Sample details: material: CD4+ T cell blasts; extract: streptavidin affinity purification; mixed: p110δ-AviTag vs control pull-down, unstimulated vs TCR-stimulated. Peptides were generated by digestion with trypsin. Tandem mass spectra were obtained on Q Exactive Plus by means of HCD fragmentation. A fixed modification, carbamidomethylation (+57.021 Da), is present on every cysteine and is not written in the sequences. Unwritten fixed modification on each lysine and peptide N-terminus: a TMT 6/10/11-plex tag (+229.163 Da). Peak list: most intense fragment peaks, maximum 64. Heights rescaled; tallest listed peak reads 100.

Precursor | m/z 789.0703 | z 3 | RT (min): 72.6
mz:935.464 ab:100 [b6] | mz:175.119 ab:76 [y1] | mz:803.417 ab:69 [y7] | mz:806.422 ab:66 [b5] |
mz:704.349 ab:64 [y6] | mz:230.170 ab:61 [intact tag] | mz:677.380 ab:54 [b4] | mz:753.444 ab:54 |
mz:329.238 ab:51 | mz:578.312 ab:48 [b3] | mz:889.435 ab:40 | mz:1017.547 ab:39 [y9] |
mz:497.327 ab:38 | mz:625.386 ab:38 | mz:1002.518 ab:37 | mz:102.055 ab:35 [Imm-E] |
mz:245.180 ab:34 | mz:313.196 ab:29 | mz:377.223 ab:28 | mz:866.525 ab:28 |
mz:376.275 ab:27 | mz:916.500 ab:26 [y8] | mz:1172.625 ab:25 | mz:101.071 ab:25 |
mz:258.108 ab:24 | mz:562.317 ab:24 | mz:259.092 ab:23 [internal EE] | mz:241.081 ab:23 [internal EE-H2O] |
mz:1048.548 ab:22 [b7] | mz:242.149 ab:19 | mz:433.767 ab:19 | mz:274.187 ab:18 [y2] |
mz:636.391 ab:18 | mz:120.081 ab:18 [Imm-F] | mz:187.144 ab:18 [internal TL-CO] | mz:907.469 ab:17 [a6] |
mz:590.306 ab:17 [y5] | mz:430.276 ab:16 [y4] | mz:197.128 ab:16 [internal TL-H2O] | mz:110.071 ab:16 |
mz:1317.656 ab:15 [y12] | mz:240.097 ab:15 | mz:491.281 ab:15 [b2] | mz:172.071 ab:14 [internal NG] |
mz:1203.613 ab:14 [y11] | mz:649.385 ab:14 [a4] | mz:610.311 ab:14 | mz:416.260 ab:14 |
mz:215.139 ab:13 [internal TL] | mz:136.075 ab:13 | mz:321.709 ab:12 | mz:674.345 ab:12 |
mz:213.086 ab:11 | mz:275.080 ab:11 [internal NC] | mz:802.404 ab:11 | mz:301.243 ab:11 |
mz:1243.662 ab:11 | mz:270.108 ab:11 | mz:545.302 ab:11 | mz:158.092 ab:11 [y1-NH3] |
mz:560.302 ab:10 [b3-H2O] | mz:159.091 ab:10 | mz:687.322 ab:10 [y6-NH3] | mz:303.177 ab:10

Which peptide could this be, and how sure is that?
FNSVEEINGETLVNCGVVR
Probability: 99%

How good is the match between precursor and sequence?
Calc. m/z 789.0722, error -2.4 ppm.

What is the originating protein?
Protein THEMIS (Themis, Q8BGW0), residues 139 to 157.